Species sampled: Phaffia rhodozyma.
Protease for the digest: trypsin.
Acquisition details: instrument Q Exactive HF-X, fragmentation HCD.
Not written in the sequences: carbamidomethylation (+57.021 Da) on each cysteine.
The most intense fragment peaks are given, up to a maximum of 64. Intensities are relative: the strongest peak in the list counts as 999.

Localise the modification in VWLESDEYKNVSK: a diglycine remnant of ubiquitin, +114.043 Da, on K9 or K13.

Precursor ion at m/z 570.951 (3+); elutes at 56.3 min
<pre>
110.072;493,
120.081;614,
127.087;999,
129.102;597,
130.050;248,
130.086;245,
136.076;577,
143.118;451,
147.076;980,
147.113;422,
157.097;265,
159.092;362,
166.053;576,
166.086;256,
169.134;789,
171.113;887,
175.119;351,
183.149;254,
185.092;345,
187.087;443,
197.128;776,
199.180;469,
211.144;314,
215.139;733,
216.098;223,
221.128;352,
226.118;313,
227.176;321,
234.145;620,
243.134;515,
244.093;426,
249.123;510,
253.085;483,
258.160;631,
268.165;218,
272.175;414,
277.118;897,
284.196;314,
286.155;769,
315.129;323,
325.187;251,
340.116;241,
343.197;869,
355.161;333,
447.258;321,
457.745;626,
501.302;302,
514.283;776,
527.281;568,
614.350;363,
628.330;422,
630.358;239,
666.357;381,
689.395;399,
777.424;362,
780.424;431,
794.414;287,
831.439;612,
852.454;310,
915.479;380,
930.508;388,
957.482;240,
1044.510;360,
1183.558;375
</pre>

The modification sits at K9, so the peptide is VWLESDEYK(gg)NVSK. Looking at y1+ at 147.113 and y2+ at 234.145, the match is with K9, not with K13.

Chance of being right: 0.99
Interpreted peaks:
m/z 147.113: y1+ +K
m/z 234.145: y2+ +S
m/z 447.258: y4+ +NV
m/z 689.395: y5+ +K(gg)
m/z 852.454: y6+ +Y
m/z 1183.558: y9+ +SDE
m/z 286.155: b2+ +VW
m/z 129.102: y1-H2O+
m/z 130.086: y1-NH3+
m/z 258.160: a2+
m/z 136.076: imm Y
m/z 159.092: imm W